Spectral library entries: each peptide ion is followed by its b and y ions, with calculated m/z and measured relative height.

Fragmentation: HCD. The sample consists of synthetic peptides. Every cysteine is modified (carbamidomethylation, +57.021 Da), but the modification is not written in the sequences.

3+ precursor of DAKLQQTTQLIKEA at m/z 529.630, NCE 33
187.071 270 [b2]
219.098 70 [y2]
278.658 110 [b5^2]
315.166 130 [b3]
342.687 150 [b6^2]
347.193 999 [y3]
351.213 20 [y6^2]
393.211 170 [b7^2]
401.737 30 [y7^2]
428.250 210 [b4]
443.735 30 [b8^2]
452.261 20 [y8^2]
460.277 370 [y4]
507.764 20 [b9^2]
556.309 310 [b5]
564.306 40 [b10^2]
573.361 280 [y5]
700.909 20 [y12^2]
701.419 180 [y6]
749.417 30 [b13^2]
785.415 60 [b7]
802.467 110 [y7]
886.463 30 [b8]
903.515 40 [y8]
1014.521 40 [b9]

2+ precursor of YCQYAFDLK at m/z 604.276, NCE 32
147.113 370 [y1]
260.197 999 [y2]
324.101 729 [b2]
375.224 330 [y3]
452.160 340 [b3]
522.292 400 [y4]
522.745 180 [y8^2]
593.329 629 [y5]
615.223 60 [b4]
686.260 30 [b5]
756.393 859 [y6]
884.451 579 [y7]
1044.482 320 [y8]

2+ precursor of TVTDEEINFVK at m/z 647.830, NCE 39
147.113 450 [y1]
201.123 999 [b2]
246.181 400 [y2]
302.171 70 [b3]
393.250 420 [y3]
417.198 20 [b4]
507.293 579 [y4]
546.241 20 [b5]
620.377 280 [y5]
675.283 20 [b6]
749.419 150 [y6]
878.462 150 [y7]
993.489 110 [y8]
1094.536 220 [y9]